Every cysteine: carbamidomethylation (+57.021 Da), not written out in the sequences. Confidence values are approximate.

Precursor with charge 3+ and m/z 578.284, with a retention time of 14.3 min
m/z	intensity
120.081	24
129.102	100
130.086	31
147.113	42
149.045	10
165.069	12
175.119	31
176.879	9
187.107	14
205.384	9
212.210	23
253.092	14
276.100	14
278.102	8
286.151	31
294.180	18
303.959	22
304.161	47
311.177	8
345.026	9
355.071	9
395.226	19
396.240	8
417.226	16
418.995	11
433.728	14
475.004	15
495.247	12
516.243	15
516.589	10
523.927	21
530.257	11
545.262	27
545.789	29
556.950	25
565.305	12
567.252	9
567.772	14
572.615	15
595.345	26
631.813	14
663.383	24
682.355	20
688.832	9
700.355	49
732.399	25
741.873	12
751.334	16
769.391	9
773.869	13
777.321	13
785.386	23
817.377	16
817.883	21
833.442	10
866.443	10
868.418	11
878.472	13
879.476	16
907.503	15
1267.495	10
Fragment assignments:
ion	m/z
y(1)	147.11
y(2)	294.18
y(3)	395.23
y(5)	595.35
y(6)	732.40
y(7)	833.44
y(7)++	417.23
y(11)++	631.81
y(12)++	700.36
y(13)++	773.87
y(13)+++	516.24
y(14)++	817.38
b(2)	187.11
y(1)-H2O	129.10
y(1)-NH3	130.09
y(10)-H2O++	565.31
y(14)-CH4SO++	785.39
precursor-CH4SO+++	556.95
precursor-NH3+++	572.62
F immonium	120.08
y(14)++ isotope	817.88
Ranking:
#1 VSM(+15.99)HDEGKTHSITFK, 0.99
Calculated monoisotopic mass: 1731.8250 Da
Matched intensity: 46%
Backbone bonds with an ion: 10 of 14
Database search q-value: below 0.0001
Source protein: Titin (Ttn, A2ASS6)
Organism: Mus musculus
Measured neutral mass: 1731.830 Da
Residues whose order the peaks leave open: D5-K8, S11-I12

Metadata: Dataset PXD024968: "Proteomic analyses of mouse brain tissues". Organism: Mus musculus. Protein cleavage by trypsin. Instrument: Q Exactive HF (fragmentation by HCD).